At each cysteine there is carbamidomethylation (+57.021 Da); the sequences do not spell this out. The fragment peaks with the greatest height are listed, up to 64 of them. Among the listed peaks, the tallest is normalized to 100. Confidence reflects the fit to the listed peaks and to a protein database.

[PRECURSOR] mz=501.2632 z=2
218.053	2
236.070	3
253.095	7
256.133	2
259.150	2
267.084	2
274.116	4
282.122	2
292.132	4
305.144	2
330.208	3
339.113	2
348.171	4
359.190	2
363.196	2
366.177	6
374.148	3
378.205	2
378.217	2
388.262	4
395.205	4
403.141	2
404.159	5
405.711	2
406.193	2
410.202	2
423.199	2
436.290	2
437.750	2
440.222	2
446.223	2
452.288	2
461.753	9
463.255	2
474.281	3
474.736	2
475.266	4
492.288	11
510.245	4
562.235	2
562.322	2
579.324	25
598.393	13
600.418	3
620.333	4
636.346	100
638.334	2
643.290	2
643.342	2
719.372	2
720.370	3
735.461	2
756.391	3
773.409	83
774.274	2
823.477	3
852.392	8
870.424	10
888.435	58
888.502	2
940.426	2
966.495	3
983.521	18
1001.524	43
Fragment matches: DH internal = 253.095, GSF-H2O internal = 274.116, HGS internal = 282.122, GSF internal = 292.132, b_3-H2O = 348.171, b_3 = 366.177, y_7-H2O²⁺ = 378.205, a_4 = 395.205, b_4 = 423.199, y_4-H2O = 474.281, y_4-NH3 = 475.266, y_4 = 492.288, y_5 = 579.324, y_6 = 636.346, y_7 = 773.409, y_8-H2O = 870.424, y_8 = 888.435
Top candidate: IDHGSFVAR [very strong, 99%]
Formula: C44H68N14O13
Calculated monoisotopic mass: 1000.5090 Da
Precursor mass error: +2.8 ppm
Matched intensity: 63%
Bonds covered: 5 of 8
Protein: Agmatinase, hypothetical (BruAb1_0803, Q57DW3)
Protein positions: 170-178
Protein's organism: Brucella abortus
Precursor neutral mass: 1000.512 Da
Residues the ladder does not order: F6-R9

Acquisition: Organism(s): Brucella abortus. Recorded for this sample: material: cell lysate; extract: Strep-tag affinity pull-down of MpcA (MagStrep XT beads). Cleavage enzyme: trypsin. The mass spectrometer was timsTOF Pro.